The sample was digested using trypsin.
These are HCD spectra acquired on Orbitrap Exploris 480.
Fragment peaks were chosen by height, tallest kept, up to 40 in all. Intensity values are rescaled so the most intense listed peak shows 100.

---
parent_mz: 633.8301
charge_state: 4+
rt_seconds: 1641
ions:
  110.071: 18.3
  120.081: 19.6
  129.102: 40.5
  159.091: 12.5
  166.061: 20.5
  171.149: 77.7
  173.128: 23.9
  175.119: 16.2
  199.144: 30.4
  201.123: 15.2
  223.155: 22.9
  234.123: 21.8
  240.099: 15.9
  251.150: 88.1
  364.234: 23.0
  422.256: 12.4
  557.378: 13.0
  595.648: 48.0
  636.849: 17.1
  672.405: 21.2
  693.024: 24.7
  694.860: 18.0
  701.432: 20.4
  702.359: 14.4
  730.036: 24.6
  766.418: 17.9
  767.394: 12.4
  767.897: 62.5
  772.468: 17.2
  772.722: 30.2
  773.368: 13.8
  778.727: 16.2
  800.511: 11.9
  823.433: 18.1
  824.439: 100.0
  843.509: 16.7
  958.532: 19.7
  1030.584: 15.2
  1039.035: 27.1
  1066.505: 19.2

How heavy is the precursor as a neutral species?
A neutral mass of 2531.291 Da follows from (m/z − 1.00728) × 4.

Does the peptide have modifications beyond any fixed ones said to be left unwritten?
Nope.

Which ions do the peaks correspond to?
159.091 is immonium W, 171.149 is a2, 175.119 is y1, 199.144 is b2, 422.256 is y8++, 693.024 is y19+++, 701.432 is y6, 766.418 is y14++, 772.468 is y7, 773.368 is b7, 778.727 is y21+++, 843.509 is y8, 958.532 is y9, 1039.035 is y19++

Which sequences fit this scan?
VVEQSTEDIKASTWDAAADKVIR 99%
Further peaks fit a co-eluting peptide: LHIFDNQTEKDLAVVR [z=3] - 251.150 is b2, 364.234 is b3, 557.378 is y5, 672.405 is y6, 1030.584 is y9